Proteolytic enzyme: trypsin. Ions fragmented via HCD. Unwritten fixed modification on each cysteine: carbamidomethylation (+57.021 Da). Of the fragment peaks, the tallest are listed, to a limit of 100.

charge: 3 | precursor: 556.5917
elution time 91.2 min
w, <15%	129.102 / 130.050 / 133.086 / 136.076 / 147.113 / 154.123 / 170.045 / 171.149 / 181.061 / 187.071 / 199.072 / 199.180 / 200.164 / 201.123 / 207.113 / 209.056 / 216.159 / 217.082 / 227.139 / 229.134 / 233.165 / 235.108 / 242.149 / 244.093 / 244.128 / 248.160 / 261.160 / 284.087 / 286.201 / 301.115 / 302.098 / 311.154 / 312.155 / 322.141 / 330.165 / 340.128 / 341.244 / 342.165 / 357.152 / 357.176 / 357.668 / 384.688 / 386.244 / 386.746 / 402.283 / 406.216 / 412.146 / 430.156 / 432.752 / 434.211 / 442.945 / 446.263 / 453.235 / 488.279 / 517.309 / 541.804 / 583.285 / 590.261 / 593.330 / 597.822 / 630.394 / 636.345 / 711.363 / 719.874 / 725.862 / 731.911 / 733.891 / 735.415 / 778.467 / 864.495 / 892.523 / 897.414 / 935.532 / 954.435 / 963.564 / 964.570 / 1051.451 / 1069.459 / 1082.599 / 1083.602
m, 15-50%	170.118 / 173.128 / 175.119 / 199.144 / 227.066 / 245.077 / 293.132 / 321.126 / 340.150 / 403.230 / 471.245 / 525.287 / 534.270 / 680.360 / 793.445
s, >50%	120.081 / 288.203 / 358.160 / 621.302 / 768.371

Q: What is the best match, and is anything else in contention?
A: {"[+42.0106]-DSLLQDGEFSMDLR": 0.99}

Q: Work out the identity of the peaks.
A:
120.081 → imm(F)
130.050 → a1
173.128 → SL-CO internal
175.119 → y1
187.071 → GE internal
201.123 → SL internal
207.113 → FS-CO internal
217.082 → a2
227.066 → b2-H2O
235.108 → FS internal
242.149 → LQ internal
244.093 → QD internal
245.077 → b2
284.087 → DGE-H2O internal
288.203 → y2
301.115 → QDG internal
302.098 → DGE internal
311.154 → y5++
330.165 → a3
340.150 → b3-H2O
357.176 → LQD internal
358.160 → b3
384.688 → y6++
403.230 → y3
430.156 → QDGE internal
453.235 → b4-H2O
471.245 → b4
534.270 → y4
590.261 → y10-H2O++
621.302 → y5
768.371 → y6
897.414 → y7
954.435 → y8
1051.451 → y9-H2O
1069.459 → y9